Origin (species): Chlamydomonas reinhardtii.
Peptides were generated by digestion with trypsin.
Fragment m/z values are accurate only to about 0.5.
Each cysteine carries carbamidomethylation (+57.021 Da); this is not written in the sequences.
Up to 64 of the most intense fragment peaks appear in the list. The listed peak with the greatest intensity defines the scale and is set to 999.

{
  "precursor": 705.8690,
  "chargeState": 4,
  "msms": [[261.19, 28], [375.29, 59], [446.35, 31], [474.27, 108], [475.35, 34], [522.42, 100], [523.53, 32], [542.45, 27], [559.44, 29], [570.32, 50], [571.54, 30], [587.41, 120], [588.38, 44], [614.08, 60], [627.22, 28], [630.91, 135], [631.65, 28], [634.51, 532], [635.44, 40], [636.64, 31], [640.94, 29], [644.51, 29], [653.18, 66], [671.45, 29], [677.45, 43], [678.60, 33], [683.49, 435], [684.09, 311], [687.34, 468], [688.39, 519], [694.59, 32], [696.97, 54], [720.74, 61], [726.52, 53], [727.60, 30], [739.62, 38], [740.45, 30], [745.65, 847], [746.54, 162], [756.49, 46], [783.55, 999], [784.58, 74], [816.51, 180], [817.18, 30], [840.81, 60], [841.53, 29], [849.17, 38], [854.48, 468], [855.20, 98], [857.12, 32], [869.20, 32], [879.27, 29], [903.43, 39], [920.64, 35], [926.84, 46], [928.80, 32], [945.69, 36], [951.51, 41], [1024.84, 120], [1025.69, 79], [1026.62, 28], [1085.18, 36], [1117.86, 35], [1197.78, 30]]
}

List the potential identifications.
IFNVLGEPVDNMGNVKVEETLPIHR
ID confidence: 0.99

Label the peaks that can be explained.
522.42 (y(4)), 869.20 (y(15)++), 1024.84 (y(18)++), 683.49 (y(18)+++), 1117.86 (y(20)++), 745.65 (y(20)+++), 783.55 (y(21)+++), 816.51 (y(22)+++), 854.48 (y(23)+++), 261.19 (b(2)), 375.29 (b(3)), 474.27 (b(4)), 587.41 (b(5)), 644.51 (b(6)), 756.49 (b(7)-NH3), 475.35 (b(4) iso1), 523.53 (y(4) iso1), 588.38 (b(5) iso1)

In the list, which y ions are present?
y4, y15, y18, y20, y21, y22 and y23.

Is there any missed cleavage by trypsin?
1, namely after K16.

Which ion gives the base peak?
Ion: y(21)+++. m/z: 783.55. Corresponds to the last 21 residues (LGEPVDNMGNVKVEETLPIHR), charge 3+.